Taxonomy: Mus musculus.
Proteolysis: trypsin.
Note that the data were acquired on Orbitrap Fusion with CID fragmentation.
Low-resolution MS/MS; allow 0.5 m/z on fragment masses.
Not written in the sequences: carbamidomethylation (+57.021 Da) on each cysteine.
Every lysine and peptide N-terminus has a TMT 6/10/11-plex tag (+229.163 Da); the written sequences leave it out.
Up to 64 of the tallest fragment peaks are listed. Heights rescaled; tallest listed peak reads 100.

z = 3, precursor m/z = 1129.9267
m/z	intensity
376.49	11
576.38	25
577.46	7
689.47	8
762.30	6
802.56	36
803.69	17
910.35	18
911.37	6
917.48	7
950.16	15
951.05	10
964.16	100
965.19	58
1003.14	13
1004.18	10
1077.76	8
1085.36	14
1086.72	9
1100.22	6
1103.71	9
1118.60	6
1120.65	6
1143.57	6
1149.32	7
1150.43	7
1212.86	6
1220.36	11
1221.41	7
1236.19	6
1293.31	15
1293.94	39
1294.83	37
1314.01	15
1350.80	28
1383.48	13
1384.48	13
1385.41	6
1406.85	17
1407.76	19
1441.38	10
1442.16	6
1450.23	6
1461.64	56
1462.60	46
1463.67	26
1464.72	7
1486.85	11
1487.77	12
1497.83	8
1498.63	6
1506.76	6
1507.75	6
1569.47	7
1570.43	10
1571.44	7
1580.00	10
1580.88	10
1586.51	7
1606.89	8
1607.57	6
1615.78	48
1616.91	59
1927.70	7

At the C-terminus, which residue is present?
Lysine, i.e. K.

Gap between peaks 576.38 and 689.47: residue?
Observed 113.09, residue mass 113.08, matched to leucine or isoleucine (L/I).

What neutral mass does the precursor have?
3386.758 Da = 3 × (m/z − 1.00728).

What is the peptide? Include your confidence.
WGCETTGQAYWKPSSSWDLISLK
Estimated probability: 99%

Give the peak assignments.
{"y1": 376.49, "y3": 576.38, "y3 M+1": 577.46, "y4": 689.47, "b4": 762.30, "y5": 802.56, "y5 M+1": 803.69, "y12^2": 910.35, "y6": 917.48, "b12^2": 964.16, "y13^2": 1003.14, "y7": 1103.71, "b8": 1149.32, "y17^2": 1212.86, "b9": 1220.36, "b9 M+1": 1221.41, "b17^2": 1236.19, "b18^2": 1293.94, "y19^2": 1314.01, "b10": 1383.48, "b10 M+1": 1384.48, "b20^2": 1406.85, "b21-H2O^2": 1441.38, "b21^2": 1450.23, "y11": 1461.64, "y11 M+1": 1462.60, "y22^2": 1486.85, "b22-H2O^2": 1497.83, "b22^2": 1506.76, "b11": 1569.47}

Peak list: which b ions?
b4, b8, b9, b10, b11, b12, b17, b18, b20, b21 and b22.

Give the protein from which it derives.
MLV-related proviral Env polyprotein (P10404), residues 129 to 151 (shared; other genes: 11).